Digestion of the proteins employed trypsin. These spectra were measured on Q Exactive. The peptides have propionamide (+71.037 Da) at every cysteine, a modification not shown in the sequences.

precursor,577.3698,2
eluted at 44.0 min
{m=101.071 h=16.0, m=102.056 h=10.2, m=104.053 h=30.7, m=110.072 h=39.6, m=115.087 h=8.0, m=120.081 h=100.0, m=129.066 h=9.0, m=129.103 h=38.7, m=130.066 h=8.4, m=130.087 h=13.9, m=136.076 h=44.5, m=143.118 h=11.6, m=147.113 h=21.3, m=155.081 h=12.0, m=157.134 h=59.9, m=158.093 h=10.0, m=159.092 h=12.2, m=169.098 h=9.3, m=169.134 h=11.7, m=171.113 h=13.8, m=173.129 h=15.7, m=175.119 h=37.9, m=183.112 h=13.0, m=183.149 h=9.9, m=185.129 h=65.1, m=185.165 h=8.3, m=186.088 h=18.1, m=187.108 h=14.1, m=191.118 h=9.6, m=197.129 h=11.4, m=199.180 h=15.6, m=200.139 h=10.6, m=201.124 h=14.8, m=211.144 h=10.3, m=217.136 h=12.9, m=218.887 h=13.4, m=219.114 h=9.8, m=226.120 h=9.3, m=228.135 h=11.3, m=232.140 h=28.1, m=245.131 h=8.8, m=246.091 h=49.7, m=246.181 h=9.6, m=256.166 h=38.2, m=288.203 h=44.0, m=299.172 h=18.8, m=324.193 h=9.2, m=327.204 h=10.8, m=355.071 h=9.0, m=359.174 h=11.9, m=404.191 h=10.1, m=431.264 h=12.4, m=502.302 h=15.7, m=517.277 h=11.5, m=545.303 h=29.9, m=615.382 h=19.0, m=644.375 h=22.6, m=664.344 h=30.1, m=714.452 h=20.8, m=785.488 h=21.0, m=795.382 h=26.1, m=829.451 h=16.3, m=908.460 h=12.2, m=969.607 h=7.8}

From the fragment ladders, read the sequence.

Precursor (2+) at m/z 577.3698: neutral mass 1152.725 Da.

y series, C-terminal residue first, counted from water plus a proton (19.018):
y1 147.113: +128.095 = K
y2 246.181: +99.068 = V
y4 431.264: +185.083 = a gap (could be A + N, or G + Q, in either order)
y5 502.302: +71.038 = A
y6 615.382: +113.080 = L/I
y7 714.452: +99.070 = V
y8 785.488: +71.036 = A
y10 969.607: +184.119 = a gap (could be A + L/I, in either order)
From: last y ion; to: whole peptide (MH+); difference: 184.13 = a gap (could be A + L/I, in either order)

b ladder from the N-terminus, baseline proton = 1.007:
b2 185.129: +184.122 = a gap (could be A + L/I, in either order)
b3 256.166: +71.037 = A

Joining the ladders at b 256.166 and y 785.488: 113.09 = L/I

Sequence with mass gaps: [gap 184.122]ALAVLA[gap 185.083]VK. Leu and Ile weigh the same, so both are written L.

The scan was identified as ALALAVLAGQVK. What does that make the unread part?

The gap of 184.122 is AL, calculated 184.121.
The gap of 185.083 is GQ, calculated 185.080.
Its calculated mass is 1152.723 Da, and the precursor gives 1152.725.

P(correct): 99%
Matched peaks:
immonium Q 101.071
y1-H2O 129.103
y1-NH3 130.087
y1 147.113
a2 157.134
b2 185.129
y2 246.181
b3 256.166
y4 431.264
y5 502.302
y6 615.382
y7 714.452
y8 785.488
y10 969.607